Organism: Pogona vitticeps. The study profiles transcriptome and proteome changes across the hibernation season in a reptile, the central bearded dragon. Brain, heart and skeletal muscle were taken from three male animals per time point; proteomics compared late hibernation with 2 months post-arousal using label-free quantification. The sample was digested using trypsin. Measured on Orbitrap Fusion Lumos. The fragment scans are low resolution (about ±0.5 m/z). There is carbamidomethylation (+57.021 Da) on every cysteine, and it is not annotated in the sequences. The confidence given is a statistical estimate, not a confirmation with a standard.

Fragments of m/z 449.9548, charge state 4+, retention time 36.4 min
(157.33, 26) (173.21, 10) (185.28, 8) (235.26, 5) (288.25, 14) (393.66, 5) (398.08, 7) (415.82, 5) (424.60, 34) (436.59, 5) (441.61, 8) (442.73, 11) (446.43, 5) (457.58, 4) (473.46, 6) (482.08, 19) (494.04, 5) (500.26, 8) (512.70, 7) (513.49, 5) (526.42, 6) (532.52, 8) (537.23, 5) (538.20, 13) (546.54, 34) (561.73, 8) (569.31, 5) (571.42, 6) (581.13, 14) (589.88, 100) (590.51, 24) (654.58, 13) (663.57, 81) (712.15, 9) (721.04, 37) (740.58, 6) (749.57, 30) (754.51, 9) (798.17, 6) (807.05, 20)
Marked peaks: y6²⁺ = 424.60 | y7²⁺ +D = 482.08 | y8²⁺ +E = 546.54 | y9²⁺ +S = 589.88 | y9³⁺ = 393.66 | y10²⁺ +F = 663.57 | y10³⁺ = 442.73 | y11²⁺ +D = 721.04 | y12²⁺ +G = 749.57 | y12³⁺ = 500.26 | y13²⁺ +D = 807.05 | b2 +AL = 185.28 | y10-H2O²⁺ = 654.58 | y13³⁺ or y8-NH3²⁺ = 538.20
Peptide matches:
1) ALDGDFSEDNRNKCR: 0.99
Mods: only the fixed ones
Monoisotopic mass: 1795.7908 Da
Precursor error: -0.4 ppm
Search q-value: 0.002
Protein match: Talin-2 (TLN2, A0ABM5EYZ9)
Neutral mass: 1795.790 Da
Order not shown by the fragments: A1-L2, N10-R15